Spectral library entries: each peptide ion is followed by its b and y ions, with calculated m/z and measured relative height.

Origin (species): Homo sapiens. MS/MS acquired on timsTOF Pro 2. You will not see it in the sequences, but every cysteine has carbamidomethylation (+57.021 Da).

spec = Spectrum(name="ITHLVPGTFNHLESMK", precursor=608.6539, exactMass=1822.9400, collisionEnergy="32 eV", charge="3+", peaks=[(278.153,27,"y2"),(352.198,40,"b3"),(465.282,72,"b4"),(564.350,54,"b5"),(582.279,56,"y10²⁺"),(607.312,37,"y5"),(609.325,27,"b11²⁺"),(630.806,100,"y11²⁺"),(661.403,44,"b6"),(680.340,63,"y12²⁺"),(718.425,35,"b7"),(744.371,12,"y6"),(858.414,53,"y7"),(1005.482,46,"y8"),(1163.551,49,"y10"),(1260.604,21,"y11")])

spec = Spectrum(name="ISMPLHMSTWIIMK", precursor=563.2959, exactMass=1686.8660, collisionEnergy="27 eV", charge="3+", peaks=[(504.321,14,"y4"),(573.794,77,"y9²⁺"),(678.862,72,"y11²⁺"),(679.360,87,"b6"),(744.382,33,"y12²⁺"),(771.388,42,"b13²⁺"),(787.898,100,"y13²⁺"),(791.448,58,"y6"),(878.480,42,"y7"),(1009.521,41,"y8")])

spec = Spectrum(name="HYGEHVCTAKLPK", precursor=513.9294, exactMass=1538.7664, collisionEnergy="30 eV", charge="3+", peaks=[(244.166,66,"y2"),(301.130,100,"b2"),(312.630,14,"b5²⁺"),(357.250,75,"y3"),(358.151,80,"b3"),(458.768,68,"y8²⁺"),(487.194,37,"b4"),(528.222,82,"b9²⁺"),(592.269,15,"b10²⁺"),(620.329,32,"y11²⁺"),(624.253,51,"b5"),(648.811,34,"b11²⁺"),(657.429,48,"y6"),(697.338,31,"b12²⁺"),(723.321,17,"b6"),(883.352,56,"b7")])

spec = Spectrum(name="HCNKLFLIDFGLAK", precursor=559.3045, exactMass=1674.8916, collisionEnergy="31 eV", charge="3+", peaks=[(298.097,44,"b2"),(388.255,13,"y4"),(535.324,100,"y5"),(650.351,33,"y6"),(653.319,47,"b5"),(763.435,42,"y7"),(800.387,44,"b6"),(876.519,29,"y8"),(913.471,11,"b7"),(1141.582,12,"b9")])

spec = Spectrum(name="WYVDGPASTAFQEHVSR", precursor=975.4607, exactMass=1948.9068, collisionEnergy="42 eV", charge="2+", peaks=[(361.219,17,"y3"),(498.278,84,"y4"),(564.245,100,"b4"),(621.267,16,"b5"),(876.389,16,"b8"),(977.436,16,"b9"),(1074.533,54,"y9"),(1329.655,16,"y12"),(1600.771,16,"y15")])

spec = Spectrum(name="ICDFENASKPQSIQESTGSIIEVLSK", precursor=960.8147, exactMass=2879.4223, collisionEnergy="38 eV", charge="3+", peaks=[(274.122,88,"b2"),(347.229,100,"y3"),(389.149,65,"b3"),(446.297,37,"y4"),(523.808,30,"y10²⁺"),(536.217,35,"b4"),(567.324,13,"y11²⁺"),(575.340,43,"y5"),(631.846,28,"y12²⁺"),(645.793,61,"b11²⁺"),(665.260,65,"b5"),(688.424,46,"y6"),(689.309,12,"b12²⁺"),(695.875,73,"y13²⁺"),(779.303,39,"b6"),(801.508,13,"y7"),(850.340,48,"b7"),(874.401,50,"b15²⁺"),(888.540,28,"y8"),(908.489,38,"y17²⁺"),(917.917,12,"b16²⁺"),(937.372,52,"b8"),(945.562,52,"y9"),(968.441,99,"b17²⁺"),(972.536,70,"y18²⁺"),(1016.052,99,"y19²⁺"),(1040.468,38,"b19²⁺"),(1046.609,49,"y10"),(1051.571,12,"y20²⁺"),(1065.467,33,"b9"),(1108.592,13,"y21²⁺"),(1133.641,12,"y11"),(1173.113,56,"y22²⁺"),(1246.648,52,"y23²⁺"),(1262.684,33,"y12"),(1267.608,12,"b23²⁺"),(1290.578,52,"b11"),(1304.161,61,"y24²⁺"),(1324.150,15,"b24²⁺"),(1377.610,33,"b12"),(1390.742,28,"y13"),(1490.694,13,"b13"),(1503.826,12,"y14"),(1618.753,27,"b14")])

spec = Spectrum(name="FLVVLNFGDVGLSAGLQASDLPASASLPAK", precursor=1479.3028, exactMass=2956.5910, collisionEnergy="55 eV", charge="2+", peaks=[(315.203,49,"y3"),(459.297,56,"b4"),(515.319,18,"y5"),(572.381,37,"b5"),(673.388,15,"y7"),(686.424,34,"b6"),(841.478,71,"y9"),(1005.540,15,"b9"),(1104.609,40,"b10"),(1156.621,34,"y12"),(1161.630,100,"b11"),(1274.714,40,"b12"),(1361.746,34,"b13"),(1432.783,34,"b14"),(1489.805,75,"b15"),(1525.822,16,"y16"),(1683.891,43,"y18")])

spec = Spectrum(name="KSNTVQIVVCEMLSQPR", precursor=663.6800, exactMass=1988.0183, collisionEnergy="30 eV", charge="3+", peaks=[(265.650,19,"b5²⁺"),(272.172,38,"y2"),(329.680,26,"b6²⁺"),(330.177,8,"b3"),(386.222,10,"b7²⁺"),(400.230,26,"y3"),(431.225,17,"b4"),(435.756,20,"b8²⁺"),(485.290,35,"b9²⁺"),(487.262,100,"y4"),(510.734,9,"y8²⁺"),(530.293,19,"b5"),(560.268,12,"y9²⁺"),(565.305,8,"b10²⁺"),(600.346,64,"y5"),(629.827,12,"b11²⁺"),(658.352,40,"b6"),(666.344,5,"y11²⁺"),(695.347,19,"b12²⁺"),(731.387,43,"y6"),(771.436,55,"b7"),(795.405,14,"b14²⁺"),(860.429,51,"y7"),(870.504,35,"b8"),(969.573,30,"b9"),(1020.460,27,"y8"),(1119.529,17,"y9"),(1129.603,20,"b10"),(1218.597,8,"y10"),(1258.646,3,"b11"),(1331.681,3,"y11"),(1389.687,14,"b12"),(1459.740,5,"y12")])